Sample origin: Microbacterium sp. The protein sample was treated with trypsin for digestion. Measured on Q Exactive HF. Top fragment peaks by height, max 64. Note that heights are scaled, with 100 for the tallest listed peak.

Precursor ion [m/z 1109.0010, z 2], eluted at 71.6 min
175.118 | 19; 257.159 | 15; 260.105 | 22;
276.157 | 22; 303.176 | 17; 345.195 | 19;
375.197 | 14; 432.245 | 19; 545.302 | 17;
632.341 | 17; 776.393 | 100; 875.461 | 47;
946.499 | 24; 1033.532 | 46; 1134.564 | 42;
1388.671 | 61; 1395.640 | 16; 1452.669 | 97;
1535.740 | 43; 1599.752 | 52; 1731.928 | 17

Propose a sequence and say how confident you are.
GGGLSDMFGGGM(ox)TSAVGSSGLAER
ID confidence: 99%

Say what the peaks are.
y8 776.393
y16 1452.669
y16-CH4SO 1388.671
y17 1599.752
y9 875.461
y11 1033.532
y17-CH4SO 1535.740
y12 1134.564
y10 946.499
y1 175.118
y6 632.341
y5 545.302
y15 1395.640
y3 375.197

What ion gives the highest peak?
The peak at m/z 776.393 is y8: the last 8 residues (GSSGLAER), charge 1+.

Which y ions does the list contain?
y1, y3, y5, y6, y8, y9, y10, y11, y12, y15, y16 and y17.

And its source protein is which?
Preprotein translocase subunit SecG (secG, A0ACD4BAS0, Microbacterium maritypicum), residues 30 to 53.